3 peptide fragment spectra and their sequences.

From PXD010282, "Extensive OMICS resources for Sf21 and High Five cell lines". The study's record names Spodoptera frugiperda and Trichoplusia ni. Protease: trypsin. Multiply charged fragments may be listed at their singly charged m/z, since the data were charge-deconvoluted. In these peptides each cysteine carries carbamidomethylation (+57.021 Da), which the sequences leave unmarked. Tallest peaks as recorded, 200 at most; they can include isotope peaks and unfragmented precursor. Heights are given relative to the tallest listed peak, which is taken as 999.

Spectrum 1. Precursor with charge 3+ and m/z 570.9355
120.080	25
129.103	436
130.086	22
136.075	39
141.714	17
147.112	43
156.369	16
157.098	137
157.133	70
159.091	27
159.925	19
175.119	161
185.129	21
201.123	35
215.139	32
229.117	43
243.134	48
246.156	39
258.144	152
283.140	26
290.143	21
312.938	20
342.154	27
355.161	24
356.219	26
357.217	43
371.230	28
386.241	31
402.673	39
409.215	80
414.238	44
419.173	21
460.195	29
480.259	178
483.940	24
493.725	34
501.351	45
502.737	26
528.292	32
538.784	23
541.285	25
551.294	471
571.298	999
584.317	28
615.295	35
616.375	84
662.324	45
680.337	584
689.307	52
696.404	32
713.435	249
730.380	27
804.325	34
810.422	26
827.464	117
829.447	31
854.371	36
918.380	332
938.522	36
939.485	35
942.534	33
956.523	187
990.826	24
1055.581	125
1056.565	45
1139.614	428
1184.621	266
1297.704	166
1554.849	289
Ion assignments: {"175.12": "y1+", "246.16": "y2+", "409.22": "y3+", "480.26": "y4+", "551.29": "y5+", "680.34": "y6+", "342.15": "b3+", "689.31": "b6+", "804.33": "b7+", "402.67": "b7++", "918.38": "b8+", "662.32": "y6-H2O+", "502.74": "y9-H2O++", "120.08": "immonium F", "136.08": "immonium Y"}
Peptide: FGHSM(ox)LDNIEAAYAR 0.99
Source protein: Nuclear pore protein (LOC113493212, A0A7E5VEY7) | Position in protein: 171-185

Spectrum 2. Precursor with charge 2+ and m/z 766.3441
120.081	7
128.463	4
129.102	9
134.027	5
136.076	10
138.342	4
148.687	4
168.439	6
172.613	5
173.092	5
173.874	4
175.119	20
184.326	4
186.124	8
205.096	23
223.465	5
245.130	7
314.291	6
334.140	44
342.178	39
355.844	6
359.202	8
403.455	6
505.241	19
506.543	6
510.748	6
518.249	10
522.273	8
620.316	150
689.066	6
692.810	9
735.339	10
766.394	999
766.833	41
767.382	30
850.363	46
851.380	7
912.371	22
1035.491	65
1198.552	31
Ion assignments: {"175.12": "y1+", "620.32": "y5+", "735.34": "y6+", "850.36": "y7+", "1035.49": "y9+", "518.25": "y9++", "1198.55": "y10+", "692.81": "y12++", "205.10": "b2+", "334.14": "b3+", "912.37": "b8+", "186.12": "int GK", "120.08": "immonium F", "136.08": "immonium Y"}
Peptide: FGEYGKDDPNSFR 0.99

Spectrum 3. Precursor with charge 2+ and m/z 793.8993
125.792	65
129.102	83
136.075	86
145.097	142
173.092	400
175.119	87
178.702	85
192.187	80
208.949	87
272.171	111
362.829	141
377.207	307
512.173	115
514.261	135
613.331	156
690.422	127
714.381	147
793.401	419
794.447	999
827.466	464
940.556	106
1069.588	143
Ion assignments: {"377.21": "y3+", "514.26": "y4+", "613.33": "y5+", "714.38": "y6+", "827.47": "y7+", "940.56": "y8+", "1069.59": "y9+", "173.09": "b2+", "129.10": "y1-H2O+", "145.10": "a2+"}
Peptide: TATDEEILTVHTEK 0.99
Source protein: Histone deacetylase 6 isoform X1 (LOC113502051, A0A7E5WEV6) | Position in protein: 565-578